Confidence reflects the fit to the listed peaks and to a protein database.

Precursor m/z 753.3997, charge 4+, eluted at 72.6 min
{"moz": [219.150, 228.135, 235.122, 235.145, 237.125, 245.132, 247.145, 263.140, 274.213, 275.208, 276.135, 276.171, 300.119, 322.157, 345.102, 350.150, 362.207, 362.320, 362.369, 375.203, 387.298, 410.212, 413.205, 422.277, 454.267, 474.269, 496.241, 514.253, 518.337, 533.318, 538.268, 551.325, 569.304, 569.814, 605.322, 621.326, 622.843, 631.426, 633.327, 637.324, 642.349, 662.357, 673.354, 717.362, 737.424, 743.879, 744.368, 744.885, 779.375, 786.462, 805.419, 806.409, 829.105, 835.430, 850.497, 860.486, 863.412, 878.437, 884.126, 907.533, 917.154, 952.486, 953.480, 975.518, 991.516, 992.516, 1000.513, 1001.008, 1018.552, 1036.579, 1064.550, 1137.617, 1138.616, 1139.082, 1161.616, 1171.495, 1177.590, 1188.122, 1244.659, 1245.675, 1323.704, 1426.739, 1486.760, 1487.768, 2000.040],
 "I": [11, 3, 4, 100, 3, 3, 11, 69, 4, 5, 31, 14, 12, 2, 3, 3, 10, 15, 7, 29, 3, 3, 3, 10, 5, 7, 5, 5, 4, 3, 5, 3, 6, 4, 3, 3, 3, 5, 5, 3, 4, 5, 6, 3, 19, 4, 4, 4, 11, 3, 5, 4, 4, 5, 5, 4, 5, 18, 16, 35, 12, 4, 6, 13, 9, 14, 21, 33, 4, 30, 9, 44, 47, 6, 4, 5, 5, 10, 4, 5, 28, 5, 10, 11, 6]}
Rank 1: VYVFQVFKPSDLTYWTEGLK[Carboxymethyl]EFKK (leaning, 75%)
Precursor neutral mass: 3009.570 Da
Peaks accounted for:
275.21 y2 +KK
422.28 y3 +F
551.33 y4 +E
737.42 y5 +K[Carboxymethyl]
850.50 y6 +L
907.53 y7 +G
454.27 y7²⁺
1036.58 y8 +E
1137.62 y9 +T
569.30 y9²⁺
1323.70 y10 +W
662.36 y10²⁺
1486.76 y11 +Y
743.88 y11²⁺
2000.04 y16
1000.51 y16²⁺
1064.55 y17²⁺ +K
263.14 b2 +VY
362.21 b3 +V
637.32 b5 +FQ
533.32 y4-H2O
1018.55 y8-H2O
991.52 y16-H2O²⁺
245.13 b2-H2O
835.43 b14-H2O²⁺
235.15 a2
219.15 internal-VF-CO
228.14 internal-QV
247.15 internal-VF
276.14 internal-FQ
276.17 internal-FK
300.12 internal-PSD
322.16 internal-YW-CO
350.15 internal-YW
375.20 internal-VFQ
410.21 internal-YVF
413.21 internal-PSDL
474.27 internal-VFQV
514.25 internal-PSDLT
538.27 internal-YVFQ
1001.01 y16²⁺ isotope
1138.62 y9 isotope
1487.77 y11 isotope

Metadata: The specimen is from Dictyostelium discoideum. The enzyme used for digestion was trypsin. The peptide ions were fragmented by HCD; the mass spectrometer was Q Exactive.